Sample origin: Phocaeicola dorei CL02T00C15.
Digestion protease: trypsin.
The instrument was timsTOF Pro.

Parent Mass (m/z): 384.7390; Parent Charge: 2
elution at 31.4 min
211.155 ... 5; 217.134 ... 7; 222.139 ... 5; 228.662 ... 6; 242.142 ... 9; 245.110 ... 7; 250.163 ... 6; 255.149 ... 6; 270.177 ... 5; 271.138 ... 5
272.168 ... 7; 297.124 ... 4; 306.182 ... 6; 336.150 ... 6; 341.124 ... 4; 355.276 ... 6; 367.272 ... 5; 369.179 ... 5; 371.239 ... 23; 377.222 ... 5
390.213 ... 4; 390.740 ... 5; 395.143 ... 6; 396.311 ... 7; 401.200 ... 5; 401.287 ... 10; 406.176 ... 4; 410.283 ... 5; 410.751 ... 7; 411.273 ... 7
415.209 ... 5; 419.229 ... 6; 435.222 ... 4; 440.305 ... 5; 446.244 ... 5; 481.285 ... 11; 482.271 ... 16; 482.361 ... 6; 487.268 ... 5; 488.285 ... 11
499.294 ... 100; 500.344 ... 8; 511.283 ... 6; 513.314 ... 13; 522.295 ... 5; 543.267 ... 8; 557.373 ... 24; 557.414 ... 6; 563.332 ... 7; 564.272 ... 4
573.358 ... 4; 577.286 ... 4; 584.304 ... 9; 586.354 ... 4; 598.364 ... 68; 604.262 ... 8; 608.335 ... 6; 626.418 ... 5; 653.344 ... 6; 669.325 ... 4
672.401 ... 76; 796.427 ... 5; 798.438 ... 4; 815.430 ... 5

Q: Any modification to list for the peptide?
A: No, none to report.

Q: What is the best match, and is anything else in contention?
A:
  GLVQVPR (confidence 0.98)

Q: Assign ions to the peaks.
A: [(272.168, "y2"), (371.239, "y3"), (499.294, "y4"), (598.364, "y5"), (270.177, "b3"), (255.149, "y2-NH3"), (481.285, "y4-H2O"), (482.271, "y4-NH3")]

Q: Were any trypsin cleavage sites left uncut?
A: None.

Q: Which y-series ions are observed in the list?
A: y2, y3, y4 and y5.

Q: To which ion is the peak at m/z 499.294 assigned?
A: The annotation at m/z 499.294 is y4, which stands for the last 4 residues (QVPR), charge 1+.